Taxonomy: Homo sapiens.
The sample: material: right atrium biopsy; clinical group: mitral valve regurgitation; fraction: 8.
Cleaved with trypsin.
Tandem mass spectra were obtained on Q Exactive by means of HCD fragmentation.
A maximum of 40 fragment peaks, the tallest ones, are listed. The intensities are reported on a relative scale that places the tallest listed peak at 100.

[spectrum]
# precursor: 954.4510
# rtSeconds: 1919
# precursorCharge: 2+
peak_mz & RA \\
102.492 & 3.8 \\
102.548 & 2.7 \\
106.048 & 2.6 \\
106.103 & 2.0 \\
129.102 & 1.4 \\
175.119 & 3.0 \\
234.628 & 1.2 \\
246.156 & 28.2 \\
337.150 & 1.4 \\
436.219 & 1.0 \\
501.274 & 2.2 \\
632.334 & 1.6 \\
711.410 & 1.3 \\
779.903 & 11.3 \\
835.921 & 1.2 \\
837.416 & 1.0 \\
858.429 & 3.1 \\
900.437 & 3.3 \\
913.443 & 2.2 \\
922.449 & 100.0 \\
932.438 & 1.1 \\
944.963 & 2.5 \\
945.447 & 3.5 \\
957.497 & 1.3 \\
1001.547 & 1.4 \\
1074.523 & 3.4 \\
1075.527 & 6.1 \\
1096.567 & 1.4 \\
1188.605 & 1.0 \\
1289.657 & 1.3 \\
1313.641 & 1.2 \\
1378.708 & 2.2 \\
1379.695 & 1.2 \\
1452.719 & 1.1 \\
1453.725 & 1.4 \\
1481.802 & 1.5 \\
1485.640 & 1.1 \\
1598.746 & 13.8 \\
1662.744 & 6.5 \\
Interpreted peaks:
175.119 → y1+
246.156 → y2+
632.334 → y6+
779.903 → y14++
837.416 → y15++
858.429 → y8+
922.449 → prec-CH4SO++
945.447 → prec-H2O++
957.497 → y9+
1096.567 → y10-NH3+
1598.746 → b15-CH4SO+
1662.744 → b15+
Match: SM[+15.9949]DNMTVRVPETVADAR
Confidence in the match: fairly confident, 90%
PTMs: oxidation on M2 | Bond coverage: 7 of 16 | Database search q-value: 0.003 | From protein: Adrenodoxin, mitochondrial (FDX1, P10109) | Measured neutral mass: 1906.887 Da